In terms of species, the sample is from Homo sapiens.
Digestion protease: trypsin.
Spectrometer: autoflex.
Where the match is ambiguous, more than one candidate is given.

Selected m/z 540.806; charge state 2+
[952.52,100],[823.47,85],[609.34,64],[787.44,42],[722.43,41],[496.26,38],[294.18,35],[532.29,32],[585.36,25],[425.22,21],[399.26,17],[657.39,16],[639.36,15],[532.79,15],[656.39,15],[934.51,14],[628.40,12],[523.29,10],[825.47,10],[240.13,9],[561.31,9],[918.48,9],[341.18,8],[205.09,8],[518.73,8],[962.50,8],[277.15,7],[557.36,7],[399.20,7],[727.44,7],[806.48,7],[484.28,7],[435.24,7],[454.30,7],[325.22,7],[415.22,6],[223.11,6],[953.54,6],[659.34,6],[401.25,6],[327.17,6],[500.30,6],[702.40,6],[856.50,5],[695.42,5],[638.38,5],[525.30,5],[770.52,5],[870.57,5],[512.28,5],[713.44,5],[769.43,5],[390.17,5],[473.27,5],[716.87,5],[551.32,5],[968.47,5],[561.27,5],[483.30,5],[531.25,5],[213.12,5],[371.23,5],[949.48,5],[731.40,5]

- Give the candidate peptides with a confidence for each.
  1. KETLLAMFK	very strong

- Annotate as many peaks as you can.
  - y2, 294.18
- y3, 425.22
- y4, 496.26
- y5, 609.34
- y6, 722.43
- y7, 823.47
- y8, 952.52
- b5, 585.36
- b6, 656.39
- b7, 787.44
- b8, 934.51
- y2-NH3, 277.15
- b2-H2O, 240.13
- b3-H2O, 341.18
- b6-H2O, 638.38
- b7-H2O, 769.43
- a5, 557.36
- a6, 628.40
- precursor-NH3++, 532.29
- int. TLLA, 399.26